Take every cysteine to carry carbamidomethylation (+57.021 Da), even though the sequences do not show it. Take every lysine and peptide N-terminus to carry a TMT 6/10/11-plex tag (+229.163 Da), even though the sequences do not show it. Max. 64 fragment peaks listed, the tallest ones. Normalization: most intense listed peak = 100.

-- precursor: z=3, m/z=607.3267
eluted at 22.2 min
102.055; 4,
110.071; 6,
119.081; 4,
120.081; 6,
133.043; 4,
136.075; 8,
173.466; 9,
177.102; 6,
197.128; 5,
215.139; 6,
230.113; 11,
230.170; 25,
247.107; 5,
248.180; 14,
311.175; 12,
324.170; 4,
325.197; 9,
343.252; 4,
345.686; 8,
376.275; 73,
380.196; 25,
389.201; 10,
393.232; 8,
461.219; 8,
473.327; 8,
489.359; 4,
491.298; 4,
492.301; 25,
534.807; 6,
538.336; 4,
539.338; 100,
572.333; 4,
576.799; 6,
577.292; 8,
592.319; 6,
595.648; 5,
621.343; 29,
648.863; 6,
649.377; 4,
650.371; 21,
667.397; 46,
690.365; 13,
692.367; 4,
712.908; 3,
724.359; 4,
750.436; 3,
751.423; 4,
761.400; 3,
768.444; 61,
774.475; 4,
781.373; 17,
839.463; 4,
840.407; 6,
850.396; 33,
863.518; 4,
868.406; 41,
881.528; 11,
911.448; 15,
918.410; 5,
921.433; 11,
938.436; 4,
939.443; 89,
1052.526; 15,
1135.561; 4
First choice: YVECSALTQYK
Estimated probability: 0.99
Formula: C76[13C]8H132N16[15N]2O24S
Theoretical neutral mass: 1818.9592 Da
Precursor error: -0.5 ppm
Explained intensity: 74%
Protein match: Cell division control protein 42-like protein (CTHT_0069960, G0SHG7)
Position in protein: 291-301
Observed mass: 1818.958 Da
Order not fixed by the main ion series: none
Matched peaks: 102.06 is imm. E | 133.04 is imm. C(cam) | 136.08 is imm. Y | 197.13 is int(LT-18) | 215.14 is int(LT) | 230.11 is int(TQ) | 230.17 is cleaved tag | 376.28 is y1 | 393.23 is b1 | 492.30 is b2 | 539.34 is y2 | 621.34 is b3 | 650.37 is y3-17 | 667.40 is y3 | 750.44 is y4-18 | 751.42 is y4-17 | 768.44 is y4 | 781.37 is b4 | 840.41 is a5 | 850.40 is b5-18 | 863.52 is y5-18 | 868.41 is b5 | 881.53 is y5 | 911.45 is a6 | 921.43 is b6-18 | 939.44 is b6 | 1052.53 is b7 | 1135.56 is b8-18

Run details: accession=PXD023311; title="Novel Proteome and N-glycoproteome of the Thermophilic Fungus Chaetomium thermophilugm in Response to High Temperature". Source organism: Thermochaetoides thermophila. The sample: strain: CGMCC 3.17990; material: mycelium; medium: CCM medium; time: 3 days growth; temperature: 30, 50 and 55 °C mixed in one TMT set; fraction: 8. Protease used: trypsin. The peptide ions were fragmented by HCD; the mass spectrometer was Q Exactive Plus.